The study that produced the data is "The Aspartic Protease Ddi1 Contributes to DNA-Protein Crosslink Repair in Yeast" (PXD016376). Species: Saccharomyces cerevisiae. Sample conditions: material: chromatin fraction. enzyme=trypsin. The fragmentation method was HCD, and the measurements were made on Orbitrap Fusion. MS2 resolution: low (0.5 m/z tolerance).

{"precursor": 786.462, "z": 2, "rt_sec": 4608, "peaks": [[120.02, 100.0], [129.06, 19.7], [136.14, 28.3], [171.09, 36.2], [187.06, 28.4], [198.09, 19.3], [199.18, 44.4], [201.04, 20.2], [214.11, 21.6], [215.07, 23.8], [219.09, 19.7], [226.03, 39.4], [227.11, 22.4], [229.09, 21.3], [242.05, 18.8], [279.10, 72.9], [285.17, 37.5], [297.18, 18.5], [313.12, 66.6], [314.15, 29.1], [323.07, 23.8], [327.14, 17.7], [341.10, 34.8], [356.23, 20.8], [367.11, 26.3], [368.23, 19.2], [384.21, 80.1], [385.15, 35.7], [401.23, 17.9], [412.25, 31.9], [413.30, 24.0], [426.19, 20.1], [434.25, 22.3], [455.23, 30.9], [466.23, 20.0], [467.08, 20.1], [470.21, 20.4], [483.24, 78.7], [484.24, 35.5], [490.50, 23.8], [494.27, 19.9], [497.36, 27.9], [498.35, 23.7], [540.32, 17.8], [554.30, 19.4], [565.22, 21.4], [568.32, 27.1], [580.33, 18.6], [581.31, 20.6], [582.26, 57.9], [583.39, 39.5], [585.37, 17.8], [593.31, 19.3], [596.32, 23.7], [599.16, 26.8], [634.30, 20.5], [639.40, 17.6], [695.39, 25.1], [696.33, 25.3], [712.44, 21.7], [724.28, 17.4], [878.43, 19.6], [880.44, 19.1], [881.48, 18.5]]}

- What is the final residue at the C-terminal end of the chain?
  It is leucine or isoleucine (L/I).

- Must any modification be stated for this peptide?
  No modifications to list.

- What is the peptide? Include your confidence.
  VVNVAVIGAGVVGSAFL (confident)

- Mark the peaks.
  imm. F 120.02
a2 171.09
b2 199.18
y2 279.10
a3 285.17
b3 313.12
a4 384.21
b4 412.25
a5 455.23
b5-NH3 466.23
b5 483.24
y5 494.27
a6 554.30
b6-NH3 565.22
b6 582.26
y6 593.31
b7 695.39
b10 880.44

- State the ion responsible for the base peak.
  Peak m/z 120.02 -> imm. F: the immonium ion of phenylalanine.

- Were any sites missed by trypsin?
  Zero.